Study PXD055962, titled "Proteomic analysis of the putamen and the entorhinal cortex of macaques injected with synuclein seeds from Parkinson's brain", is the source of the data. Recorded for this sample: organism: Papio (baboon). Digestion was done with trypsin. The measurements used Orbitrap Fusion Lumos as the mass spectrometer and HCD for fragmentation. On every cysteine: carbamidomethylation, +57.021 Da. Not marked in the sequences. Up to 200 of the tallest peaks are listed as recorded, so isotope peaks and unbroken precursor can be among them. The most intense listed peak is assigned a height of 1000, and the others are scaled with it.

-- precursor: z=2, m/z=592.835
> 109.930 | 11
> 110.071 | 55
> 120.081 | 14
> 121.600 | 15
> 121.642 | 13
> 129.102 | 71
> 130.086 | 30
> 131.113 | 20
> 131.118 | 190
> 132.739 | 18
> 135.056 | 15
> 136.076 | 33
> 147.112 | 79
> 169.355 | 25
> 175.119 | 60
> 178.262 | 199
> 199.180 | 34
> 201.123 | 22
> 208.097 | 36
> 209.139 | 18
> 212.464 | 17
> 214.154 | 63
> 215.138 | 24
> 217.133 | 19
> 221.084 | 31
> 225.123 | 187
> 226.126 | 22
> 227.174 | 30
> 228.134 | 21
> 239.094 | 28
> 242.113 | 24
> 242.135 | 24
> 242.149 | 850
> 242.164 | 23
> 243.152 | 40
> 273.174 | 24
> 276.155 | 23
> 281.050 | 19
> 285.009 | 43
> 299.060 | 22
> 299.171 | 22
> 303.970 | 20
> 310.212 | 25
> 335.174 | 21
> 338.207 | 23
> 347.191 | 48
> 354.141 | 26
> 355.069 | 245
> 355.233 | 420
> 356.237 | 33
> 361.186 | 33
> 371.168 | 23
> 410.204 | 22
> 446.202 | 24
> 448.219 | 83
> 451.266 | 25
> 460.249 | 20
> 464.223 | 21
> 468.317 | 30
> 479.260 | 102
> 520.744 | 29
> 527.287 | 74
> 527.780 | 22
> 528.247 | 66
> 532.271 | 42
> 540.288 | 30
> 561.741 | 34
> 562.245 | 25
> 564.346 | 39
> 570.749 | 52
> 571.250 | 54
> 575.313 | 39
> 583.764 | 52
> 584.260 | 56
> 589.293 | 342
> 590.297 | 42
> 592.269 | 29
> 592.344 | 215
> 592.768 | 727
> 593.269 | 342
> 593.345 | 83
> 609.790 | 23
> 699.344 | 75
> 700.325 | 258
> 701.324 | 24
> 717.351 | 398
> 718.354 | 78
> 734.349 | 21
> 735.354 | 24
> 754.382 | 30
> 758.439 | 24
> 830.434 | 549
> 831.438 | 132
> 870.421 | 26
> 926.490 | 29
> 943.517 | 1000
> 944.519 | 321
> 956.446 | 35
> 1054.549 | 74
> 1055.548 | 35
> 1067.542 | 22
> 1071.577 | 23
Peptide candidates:
  LQLIQGGQAEK | secure, 99%
Modifications: none
Chemical formula: C51H89N15O17
Monoisotopic mass: 1183.6561 Da
Bond coverage: 9 of 10
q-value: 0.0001
Protein: Phenylalanine--tRNA ligase alpha subunit (FARSA, A0A0A0MUU1)
Precursor neutral mass: 1183.655 Da
Order not shown by the fragments: G7-Q8
Assigned peaks:
y1: 147.112
y2: 276.155
y3: 347.191
y5: 532.271
y6: 589.293
y7: 717.351
y8: 830.434
y9: 943.517
y10: 1071.577
b2: 242.149
b3: 355.233
b4: 468.317
y1-H2O: 129.102
y1-NH3: 130.086
y7-H2O: 699.344
y7-NH3: 700.325
y9-NH3: 926.490
y10-NH3: 1054.549
y10-H2O++: 527.287
y10-NH3++: 527.780
b2-NH3: 225.123
b3-NH3: 338.207
a2: 214.154
internal LI-CO: 199.180
internal LI: 227.174
internal IQG: 299.171
internal QGGQ: 371.168
b2-NH3 M+1: 226.126
b2 M+1: 243.152
b3 M+1: 356.237
y6 M+1: 590.297
y7-NH3 M+1: 701.324
y7 M+1: 718.354
y8 M+1: 831.438
y9 M+1: 944.519
y10-NH3 M+1: 1055.548